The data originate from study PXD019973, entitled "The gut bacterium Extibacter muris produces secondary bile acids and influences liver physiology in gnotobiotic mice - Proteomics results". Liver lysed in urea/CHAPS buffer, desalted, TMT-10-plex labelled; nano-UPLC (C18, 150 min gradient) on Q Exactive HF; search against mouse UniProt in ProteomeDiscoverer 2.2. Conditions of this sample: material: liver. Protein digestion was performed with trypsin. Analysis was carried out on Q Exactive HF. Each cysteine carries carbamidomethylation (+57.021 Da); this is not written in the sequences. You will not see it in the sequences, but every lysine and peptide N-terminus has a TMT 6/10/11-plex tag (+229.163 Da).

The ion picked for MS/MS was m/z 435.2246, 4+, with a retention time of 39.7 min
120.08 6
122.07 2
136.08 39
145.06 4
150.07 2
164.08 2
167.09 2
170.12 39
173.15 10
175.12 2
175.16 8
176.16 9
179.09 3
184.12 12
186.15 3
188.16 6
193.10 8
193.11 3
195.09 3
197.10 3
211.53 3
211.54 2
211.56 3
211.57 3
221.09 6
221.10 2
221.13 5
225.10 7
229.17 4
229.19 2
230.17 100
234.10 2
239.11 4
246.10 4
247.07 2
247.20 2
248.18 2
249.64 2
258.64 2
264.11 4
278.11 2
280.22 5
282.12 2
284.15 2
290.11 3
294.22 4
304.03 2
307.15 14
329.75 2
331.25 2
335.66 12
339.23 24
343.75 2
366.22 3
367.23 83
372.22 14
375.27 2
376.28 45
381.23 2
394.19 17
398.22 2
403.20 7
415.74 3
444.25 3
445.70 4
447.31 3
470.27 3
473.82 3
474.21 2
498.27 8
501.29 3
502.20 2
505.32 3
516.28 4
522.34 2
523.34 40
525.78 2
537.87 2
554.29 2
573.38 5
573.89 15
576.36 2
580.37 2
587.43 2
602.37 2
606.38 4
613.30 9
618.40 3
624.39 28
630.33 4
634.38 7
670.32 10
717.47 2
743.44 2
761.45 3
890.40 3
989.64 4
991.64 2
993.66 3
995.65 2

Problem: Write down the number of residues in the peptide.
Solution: Its length is 11 residues.

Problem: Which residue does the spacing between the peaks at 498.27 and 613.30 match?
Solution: The distance between the peaks is 115.03, which fits the residue mass of asparagine (N) with deamidation, 115.03.

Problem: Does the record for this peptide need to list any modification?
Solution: Yes, it is modified: deamidation on N3.

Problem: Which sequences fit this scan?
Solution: {"HMN(+0.98)GYGSHTFK": "99%"}

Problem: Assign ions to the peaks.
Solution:
120.08: F immonium
136.08: Y immonium
145.06: internal-GS
184.12: b1^2
193.10: internal-GY-CO
197.10: internal-SH-CO
221.09: internal-GY
221.10: internal-HT-H2O
225.10: internal-SH
230.17: cleaved tag
239.11: internal-HT
247.07: internal-MN(+0.98)
249.64: b2^2
264.11: internal-GSH-H2O
278.11: internal-GYG
282.12: internal-GSH
307.15: b3^2
335.66: b4^2
339.23: a1
367.23: b1
372.22: y4-H2O^2
376.28: y1
381.23: y4^2
415.74: y5-H2O^2
444.25: y6-H2O^2
445.70: b6^2
470.27: a2
498.27: b2
523.34: y2
525.78: y7-H2O^2
554.29: y8-H2O^2
606.38: y3-H2O
613.30: b3
624.39: y3
670.32: b4
743.44: y4-H2O
761.45: y4
890.40: b6

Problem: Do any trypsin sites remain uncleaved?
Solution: It has none.

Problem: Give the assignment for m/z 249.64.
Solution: The peak at m/z 249.64 is assigned to b2^2, which represents the first 2 residues (HM), charge 2+.

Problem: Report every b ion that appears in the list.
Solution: b1, b2, b3, b4 and b6.